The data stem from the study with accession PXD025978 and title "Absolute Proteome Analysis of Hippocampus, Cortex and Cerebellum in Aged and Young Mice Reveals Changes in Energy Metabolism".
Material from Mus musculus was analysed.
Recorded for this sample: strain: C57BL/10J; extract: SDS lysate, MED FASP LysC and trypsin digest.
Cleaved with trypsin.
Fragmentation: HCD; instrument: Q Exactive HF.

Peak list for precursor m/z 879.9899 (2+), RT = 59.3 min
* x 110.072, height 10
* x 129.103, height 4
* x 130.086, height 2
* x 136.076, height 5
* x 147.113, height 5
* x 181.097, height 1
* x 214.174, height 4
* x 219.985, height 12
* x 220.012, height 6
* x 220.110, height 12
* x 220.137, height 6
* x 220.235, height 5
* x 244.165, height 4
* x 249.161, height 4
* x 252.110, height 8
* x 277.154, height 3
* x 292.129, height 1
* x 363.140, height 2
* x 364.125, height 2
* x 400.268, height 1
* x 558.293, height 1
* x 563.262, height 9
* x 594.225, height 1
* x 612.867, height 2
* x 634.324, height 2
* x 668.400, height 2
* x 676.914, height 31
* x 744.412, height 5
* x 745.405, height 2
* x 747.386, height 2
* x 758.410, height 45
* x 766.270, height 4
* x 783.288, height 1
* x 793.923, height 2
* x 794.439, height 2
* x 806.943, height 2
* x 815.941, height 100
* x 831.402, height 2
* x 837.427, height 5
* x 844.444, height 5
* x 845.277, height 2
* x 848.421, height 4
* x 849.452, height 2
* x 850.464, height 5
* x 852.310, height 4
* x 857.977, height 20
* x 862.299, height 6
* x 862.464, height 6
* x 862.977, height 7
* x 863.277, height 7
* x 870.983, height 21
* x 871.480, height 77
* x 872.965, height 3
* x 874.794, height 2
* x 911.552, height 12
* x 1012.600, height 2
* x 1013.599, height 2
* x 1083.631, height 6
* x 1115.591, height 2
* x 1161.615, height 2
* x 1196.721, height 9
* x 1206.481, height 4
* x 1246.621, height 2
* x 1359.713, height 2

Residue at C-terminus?
Lysine (K).

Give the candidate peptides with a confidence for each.
YQDRLATPGLMIRPK
Assignment confidence: 0.99

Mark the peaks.
- 147.113: y1
- 244.165: y2
- 400.268: y3
- 911.552: y8
- 1012.600: y9
- 1083.631: y10
- 1196.721: y11
- 676.914: y12(2+)
- 292.129: b2
- 563.262: b4
- 747.386: b6
- 848.421: b7
- 1115.591: b10
- 558.293: b10(2+)
- 1246.621: b11
- 1359.713: b12
- 758.410: b13(2+)
- 806.943: b14(2+)
- 129.103: y1-18
- 130.086: y1-17
- 668.400: y12-17(2+)
- 831.402: b7-17
- 870.983: prec-18(2+)
- 871.480: prec-17(2+)
- 136.076: imm(Y)
- 1013.599: y9 M+1

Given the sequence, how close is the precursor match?
Against the calculated m/z of 879.9878, the error is +2.4 ppm.

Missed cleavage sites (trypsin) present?
1: after R4.

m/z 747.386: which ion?
The signal at m/z 747.386 corresponds to b6, namely the first 6 residues (YQDRLA), charge 1+.

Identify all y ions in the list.
y1, y2, y3, y8, y9, y10, y11 and y12.